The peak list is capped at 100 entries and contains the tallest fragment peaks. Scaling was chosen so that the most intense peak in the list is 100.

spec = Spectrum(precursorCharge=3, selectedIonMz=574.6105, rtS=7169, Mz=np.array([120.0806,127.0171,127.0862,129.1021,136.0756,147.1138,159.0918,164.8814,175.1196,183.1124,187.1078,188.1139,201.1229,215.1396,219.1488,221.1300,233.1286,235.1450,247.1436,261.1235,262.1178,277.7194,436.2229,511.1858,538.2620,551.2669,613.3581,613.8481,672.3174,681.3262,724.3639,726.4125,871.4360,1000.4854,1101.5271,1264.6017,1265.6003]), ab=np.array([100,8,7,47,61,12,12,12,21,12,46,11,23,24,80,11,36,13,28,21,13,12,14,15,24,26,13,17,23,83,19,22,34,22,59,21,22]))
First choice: VFNPYTEFK(+58.01)EFSR - 75%
Marked peaks: 175.1196: y1, 538.2620: y4, 724.3639: y5, 871.4360: y6, 436.2229: y6++, 1000.4854: y7, 1101.5271: y8, 551.2669: y8++, 1264.6017: y9, 681.3262: y10++, 247.1436: b2, 261.1235: y4-NH3++, 672.3174: y10-H2O++, 219.1488: a2, 262.1178: internal FN, 120.0806: imm. F, 136.0756: imm. Y, 1265.6003: y9 13C

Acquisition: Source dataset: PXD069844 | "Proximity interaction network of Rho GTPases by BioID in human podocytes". The biological source of the sample is Homo sapiens. Doxycycline-induced BirA-Rho GTPase, 50 uM biotin 16 h, RIPA lysis, streptavidin pulldown, gel stacking band, trypsin digestion, nanoLC 3 h gradient, Orbitrap Fusion HCD, Mascot search. Sample conditions: material: immortalized podocytes, streptavidin pulldown; treatment: BioID bait Rac1; genotype: nucleotide-free mutant. The sample was digested using trypsin. MS/MS acquired on Orbitrap Fusion.